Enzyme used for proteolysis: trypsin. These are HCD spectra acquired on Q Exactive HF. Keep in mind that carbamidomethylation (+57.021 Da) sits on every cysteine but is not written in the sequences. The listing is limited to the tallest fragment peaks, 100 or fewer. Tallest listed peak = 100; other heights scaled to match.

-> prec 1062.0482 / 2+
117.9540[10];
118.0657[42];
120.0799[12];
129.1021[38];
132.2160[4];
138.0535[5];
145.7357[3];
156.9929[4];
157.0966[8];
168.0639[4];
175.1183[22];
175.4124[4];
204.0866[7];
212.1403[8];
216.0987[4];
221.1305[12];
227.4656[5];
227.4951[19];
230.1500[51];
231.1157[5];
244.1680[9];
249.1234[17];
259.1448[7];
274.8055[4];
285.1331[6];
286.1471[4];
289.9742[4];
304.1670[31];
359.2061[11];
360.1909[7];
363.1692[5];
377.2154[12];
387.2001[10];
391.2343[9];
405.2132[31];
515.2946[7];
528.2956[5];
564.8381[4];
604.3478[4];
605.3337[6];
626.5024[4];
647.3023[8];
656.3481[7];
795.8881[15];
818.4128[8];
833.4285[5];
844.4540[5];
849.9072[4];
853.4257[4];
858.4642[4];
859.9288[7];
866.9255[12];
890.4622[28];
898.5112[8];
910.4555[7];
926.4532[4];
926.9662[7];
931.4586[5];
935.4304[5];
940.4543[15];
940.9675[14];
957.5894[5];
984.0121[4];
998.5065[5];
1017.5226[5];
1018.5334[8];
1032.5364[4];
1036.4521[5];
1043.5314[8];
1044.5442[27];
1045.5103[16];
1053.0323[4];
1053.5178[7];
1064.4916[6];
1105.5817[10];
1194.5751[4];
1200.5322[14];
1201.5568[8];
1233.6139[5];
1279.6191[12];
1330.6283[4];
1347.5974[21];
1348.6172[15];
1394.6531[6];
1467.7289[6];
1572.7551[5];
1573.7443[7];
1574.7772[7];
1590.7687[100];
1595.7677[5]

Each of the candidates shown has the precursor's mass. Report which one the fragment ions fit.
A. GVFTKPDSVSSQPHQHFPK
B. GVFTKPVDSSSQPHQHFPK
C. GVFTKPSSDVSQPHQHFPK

Choice B, GVFTKPVDSSSQPHQHFPK. Ion matches (b and y): 18 for A, 21 for B and 18 for C.

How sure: very likely
Fragment ions: immonium F = 120.08; a2 = 129.10; b2 = 157.10; internal TK-H2O = 212.14; internal SQ = 216.10; internal FT-CO = 221.13; internal TK = 230.15; y2 = 244.17; internal FT = 249.12; internal HF = 285.13; b3 = 304.17; b4-H2O = 387.20; y3 = 391.23; b4 = 405.21; b5-H2O = 515.29; y4 = 528.30; internal PHQHF = 647.30; y5 = 656.35; y14++ = 795.89; b8 = 844.45; y15++ = 859.93; b16++ = 866.93; y7 = 890.46; y16++ = 910.46; b17-H2O++ = 931.46; b17++ = 940.45; b10 = 1018.53; p-H2O++ = 1053.03; p-NH3++ = 1053.52; b12 = 1233.61; y11 = 1279.62; y12 = 1394.65; b14 = 1467.73; y14-H2O = 1572.76; y14-NH3 = 1573.74; y14 = 1590.77; b15 = 1595.77